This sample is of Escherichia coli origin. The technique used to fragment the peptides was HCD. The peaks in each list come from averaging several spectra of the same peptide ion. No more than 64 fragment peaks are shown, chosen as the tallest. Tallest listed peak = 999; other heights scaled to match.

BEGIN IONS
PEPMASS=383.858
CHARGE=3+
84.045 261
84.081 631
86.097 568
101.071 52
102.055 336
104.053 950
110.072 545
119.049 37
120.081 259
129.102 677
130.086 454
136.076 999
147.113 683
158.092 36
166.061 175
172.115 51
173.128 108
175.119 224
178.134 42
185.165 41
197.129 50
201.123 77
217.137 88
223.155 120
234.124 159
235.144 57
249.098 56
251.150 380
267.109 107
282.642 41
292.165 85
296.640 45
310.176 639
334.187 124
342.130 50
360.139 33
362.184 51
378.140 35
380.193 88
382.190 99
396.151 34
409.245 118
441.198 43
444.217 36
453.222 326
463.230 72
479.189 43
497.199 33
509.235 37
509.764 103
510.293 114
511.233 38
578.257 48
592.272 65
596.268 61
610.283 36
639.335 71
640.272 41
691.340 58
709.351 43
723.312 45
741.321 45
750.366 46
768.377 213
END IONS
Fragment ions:
147.113: y1 +K
310.176: y2 +Y
409.245: y3 +V
510.293: y4 +T
639.335: y5 +E
768.377: y6 +E
453.222: y7^2 +H
509.764: y8^2 +L
382.190: b3 +MLH
511.233: b4 +E
640.272: b5 +E
741.321: b6 +T
129.102: y1-18
130.086: y1-17
292.165: y2-18
750.366: y6-18
444.217: y7-18^2
723.312: b6-18
217.137: a2
173.128: int TV-28
201.123: int TV
223.155: int LH-28
249.098: int HE-18
251.150: int LH
267.109: int HE
342.130: int EET-18
360.139: int EET
362.184: int LHE-18
378.140: int HEE-18
380.193: int LHE
396.151: int HEE
497.199: int HEET
509.235: int LHEE
84.045: imm. E-18
84.081: imm. K-17
86.097: imm. L/I
102.055: imm. E
104.053: imm. M
110.072: imm. H
136.076: imm. Y
Proposed sequence: MLHEETVYK
Certainty: very high, 99%
Bond coverage: 8 of 8
Protein: Acid stress chaperone HdeB (hdeB, P0AET2)
Species: Escherichia coli
Residues the ladder does not order: none